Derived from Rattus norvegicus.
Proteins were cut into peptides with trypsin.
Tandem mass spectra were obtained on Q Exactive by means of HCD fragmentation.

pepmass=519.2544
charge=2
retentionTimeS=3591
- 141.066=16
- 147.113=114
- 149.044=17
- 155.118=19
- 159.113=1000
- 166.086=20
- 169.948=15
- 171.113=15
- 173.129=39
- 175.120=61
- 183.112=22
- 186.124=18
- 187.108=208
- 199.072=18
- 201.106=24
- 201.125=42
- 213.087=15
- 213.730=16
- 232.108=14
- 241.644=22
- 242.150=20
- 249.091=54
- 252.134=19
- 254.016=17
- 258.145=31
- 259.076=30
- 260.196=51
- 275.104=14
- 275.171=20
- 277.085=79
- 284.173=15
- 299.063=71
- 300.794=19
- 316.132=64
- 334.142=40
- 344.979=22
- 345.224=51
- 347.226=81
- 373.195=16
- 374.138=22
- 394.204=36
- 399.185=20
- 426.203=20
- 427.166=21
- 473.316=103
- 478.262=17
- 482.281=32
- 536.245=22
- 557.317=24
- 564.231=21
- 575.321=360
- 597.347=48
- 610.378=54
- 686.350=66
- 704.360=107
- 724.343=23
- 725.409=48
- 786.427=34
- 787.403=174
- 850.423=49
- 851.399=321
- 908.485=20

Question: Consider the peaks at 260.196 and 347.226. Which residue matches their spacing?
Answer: The spacing comes out at 87.030. That corresponds to serine (S), residue mass 87.032.

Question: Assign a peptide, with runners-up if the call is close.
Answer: SVM[Oxidation]EPMSLK, very strong

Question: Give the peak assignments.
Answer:
y1 147.113
y2 260.196
y3 347.226
y5 575.321
y6 704.360
y7 851.399
y7++ 426.203
b2 187.108
b3 334.142
y6-H2O 686.350
y7-CH4SO 787.403
y7-CH4SO++ 394.204
b3-H2O 316.132
b4-CH4SO 399.185
a2 159.113
internal-SL-CO 173.129
internal-SL-H2O 183.112
internal-SL 201.125
internal-M[Oxidation]E-CO 249.091
internal-M[Oxidation]E-H2O 259.076
internal-M[Oxidation]E 277.085
internal-M[Oxidation]EP 374.138